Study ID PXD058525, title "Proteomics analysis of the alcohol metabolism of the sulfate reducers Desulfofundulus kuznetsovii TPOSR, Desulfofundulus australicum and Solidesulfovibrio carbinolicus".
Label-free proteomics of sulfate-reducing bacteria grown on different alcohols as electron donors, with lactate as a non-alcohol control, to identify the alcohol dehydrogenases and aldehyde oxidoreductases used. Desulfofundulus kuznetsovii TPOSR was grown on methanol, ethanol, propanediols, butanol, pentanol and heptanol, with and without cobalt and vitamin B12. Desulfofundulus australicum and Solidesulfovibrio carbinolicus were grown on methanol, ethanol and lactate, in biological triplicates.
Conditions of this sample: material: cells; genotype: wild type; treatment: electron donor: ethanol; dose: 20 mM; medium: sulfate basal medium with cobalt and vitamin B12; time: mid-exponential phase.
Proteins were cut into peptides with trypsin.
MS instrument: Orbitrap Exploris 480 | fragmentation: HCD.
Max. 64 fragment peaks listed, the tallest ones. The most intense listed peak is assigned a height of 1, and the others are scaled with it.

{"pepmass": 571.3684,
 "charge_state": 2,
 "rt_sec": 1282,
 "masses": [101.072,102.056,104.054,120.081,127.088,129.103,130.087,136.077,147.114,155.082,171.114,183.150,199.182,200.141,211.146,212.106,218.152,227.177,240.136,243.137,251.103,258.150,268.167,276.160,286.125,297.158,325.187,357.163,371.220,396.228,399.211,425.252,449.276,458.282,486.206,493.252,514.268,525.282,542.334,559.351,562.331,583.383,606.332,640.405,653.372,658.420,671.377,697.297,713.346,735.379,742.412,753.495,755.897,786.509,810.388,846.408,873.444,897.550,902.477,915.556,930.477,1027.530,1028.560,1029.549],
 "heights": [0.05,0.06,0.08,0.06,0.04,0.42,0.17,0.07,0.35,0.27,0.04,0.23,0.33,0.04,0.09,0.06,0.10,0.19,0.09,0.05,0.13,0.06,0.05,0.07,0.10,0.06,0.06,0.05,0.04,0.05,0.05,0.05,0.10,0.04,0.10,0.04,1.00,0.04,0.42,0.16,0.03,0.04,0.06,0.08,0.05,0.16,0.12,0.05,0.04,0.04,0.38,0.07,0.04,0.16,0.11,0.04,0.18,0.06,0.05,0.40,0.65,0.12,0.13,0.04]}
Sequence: LLEKVGILEK
Match confidence: confident
Formula: C53H96N12O15 | Bonds covered: 8 of 9 | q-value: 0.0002 | Stretches of unproven order: none
Interpreted peaks: 102.056: imm E | 129.103: y1-H2O | 130.087: y1-NH3 | 147.114: y1 | 199.182: a2 | 227.177: b2 | 258.150: y2-H2O | 276.160: y2 | 449.276: y8-H2O^2 | 458.282: y8^2 | 559.351: y5 | 583.383: b5 | 640.405: b6 | 658.420: y6 | 753.495: b7 | 786.509: y7 | 897.550: y8-H2O | 915.556: y8
Probable second peptide in the scan: LPGMAEPNLAK (2+), giving 211.146: b2 | 218.152: y2 | 268.167: b3 | 399.211: b4 | 542.334: y5 | 671.377: y6 | 742.412: y7 | 810.388: b8 | 930.477: y9 | 1027.530: y10